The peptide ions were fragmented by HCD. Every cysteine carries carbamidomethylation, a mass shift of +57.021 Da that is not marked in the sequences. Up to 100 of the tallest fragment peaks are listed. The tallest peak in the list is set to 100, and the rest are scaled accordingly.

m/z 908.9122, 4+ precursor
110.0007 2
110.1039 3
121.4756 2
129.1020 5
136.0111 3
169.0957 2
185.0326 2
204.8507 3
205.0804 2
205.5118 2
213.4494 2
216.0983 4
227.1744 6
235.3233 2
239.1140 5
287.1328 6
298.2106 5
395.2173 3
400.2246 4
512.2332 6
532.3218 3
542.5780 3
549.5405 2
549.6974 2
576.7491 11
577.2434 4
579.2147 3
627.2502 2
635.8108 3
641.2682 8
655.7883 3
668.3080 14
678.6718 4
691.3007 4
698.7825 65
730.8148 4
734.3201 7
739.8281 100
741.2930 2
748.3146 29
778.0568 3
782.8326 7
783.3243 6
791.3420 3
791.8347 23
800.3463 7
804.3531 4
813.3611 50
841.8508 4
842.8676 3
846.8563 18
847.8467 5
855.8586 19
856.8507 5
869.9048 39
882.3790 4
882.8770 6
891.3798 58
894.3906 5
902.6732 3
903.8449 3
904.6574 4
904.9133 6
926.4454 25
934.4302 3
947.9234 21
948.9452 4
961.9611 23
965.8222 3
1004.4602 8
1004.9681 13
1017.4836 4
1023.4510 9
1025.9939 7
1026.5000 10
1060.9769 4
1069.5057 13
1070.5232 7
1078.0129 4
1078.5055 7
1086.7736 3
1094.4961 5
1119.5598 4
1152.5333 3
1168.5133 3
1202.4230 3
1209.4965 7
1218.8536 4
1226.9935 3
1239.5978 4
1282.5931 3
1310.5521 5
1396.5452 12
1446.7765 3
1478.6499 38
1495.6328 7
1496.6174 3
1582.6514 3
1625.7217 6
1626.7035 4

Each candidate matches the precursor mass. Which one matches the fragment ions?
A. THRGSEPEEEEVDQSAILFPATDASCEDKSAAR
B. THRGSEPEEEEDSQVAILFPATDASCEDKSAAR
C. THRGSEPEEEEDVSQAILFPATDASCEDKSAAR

C; THRGSEPEEEEDVSQAILFPATDASCEDKSAAR. Looking at matched b and y ions, we get 30 for A, 29 for B and 35 for C.

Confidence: 99%
Marked peaks: 169.10: int. PA | 216.10: int. SQ | 227.17: int. IL | 239.11: b2 | 287.13: int. SQA | 298.21: int. AIL | 395.22: b3 | 512.23: b9++ | 532.32: y5 | 542.58: y15+++ | 576.75: b10++ | 641.27: b11++ | 655.79: y12++ | 668.31: b6 | 691.30: y13++ | 698.78: b12++ | 730.81: y14-H2O++ | 739.83: y14++ | 748.31: b13++ | 782.83: b14-H2O++ | 783.32: b14-NH3++ | 791.83: b14++ | 804.35: y15-H2O++ | 813.36: y15++ | 846.86: b15-H2O++ | 855.86: b15++ | 869.90: y16++ | 882.38: b16-H2O++ | 882.88: b16-NH3++ | 891.38: b16++ | 894.39: b8 | 904.66: p-NH3++++ | 904.91: p-NH3++++ 13C | 926.45: y17++ | 947.92: b17++ | 961.96: y18++ | 1004.46: b18++ | 1004.97: b18++ 13C | 1017.48: y19-NH3++ | 1023.45: b9 | 1025.99: y19++ | 1026.50: y19++ 13C | 1069.51: y20++ | 1078.01: b19++ | 1078.51: b19++ 13C | 1094.50: y10 | 1209.50: y11 | 1310.55: y12 | 1396.55: b12 | 1478.65: y14 | 1495.63: b13 | 1582.65: b14 | 1625.72: y15